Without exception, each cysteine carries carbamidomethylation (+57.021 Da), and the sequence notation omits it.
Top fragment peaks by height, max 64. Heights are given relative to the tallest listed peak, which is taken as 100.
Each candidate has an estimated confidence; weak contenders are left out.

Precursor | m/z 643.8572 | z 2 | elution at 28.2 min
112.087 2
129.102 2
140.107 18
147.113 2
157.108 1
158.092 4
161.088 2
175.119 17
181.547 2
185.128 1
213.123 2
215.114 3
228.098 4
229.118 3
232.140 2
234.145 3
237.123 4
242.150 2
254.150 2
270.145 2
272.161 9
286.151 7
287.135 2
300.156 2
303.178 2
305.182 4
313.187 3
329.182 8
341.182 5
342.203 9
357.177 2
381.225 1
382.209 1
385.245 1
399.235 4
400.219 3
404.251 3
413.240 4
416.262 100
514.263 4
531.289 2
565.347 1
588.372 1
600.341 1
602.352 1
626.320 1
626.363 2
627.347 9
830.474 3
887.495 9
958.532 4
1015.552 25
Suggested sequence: SK[+56.0262]GAGGQGK[+56.0262]VASK
Probability: 90%
Other possibilities: none close
Monoisotopic mass: 1285.6990 Da
Precursor mass error: +0.6 ppm
Explained intensity: 28%
Backbone bonds with an ion: 11 of 12
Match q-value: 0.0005
Source protein: Filamin-A (FLNA, P21333)
Protein positions: 995-1007
Observed mass: 1285.700 Da
Residues whose order the peaks leave open: Q7-G8
Interpreted peaks: 129.102: y1-H2O; 147.113: y1; 234.145: y2; 254.150: b2-H2O; 272.161: b2; 305.182: y3; 313.187: internal K[+56.0262]GA; 329.182: b3; 382.209: b4-H2O; 400.219: b4; 404.251: y4; 514.263: b6; 588.372: y5; 600.341: y12(2+); 830.474: y8; 887.495: y9; 958.532: y10; 1015.552: y11

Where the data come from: Organisms in this study: Escherichia coli and Homo sapiens. Sample conditions: strain: A549; material: cells; treatment: 4% formaldehyde fixation; dose: 1 mM labeling reagent; time: 30 min labeling; medium: Ham's F-12K with 10% FBS. The protease used was trypsin. Instrument = Orbitrap Eclipse; fragmentation = HCD.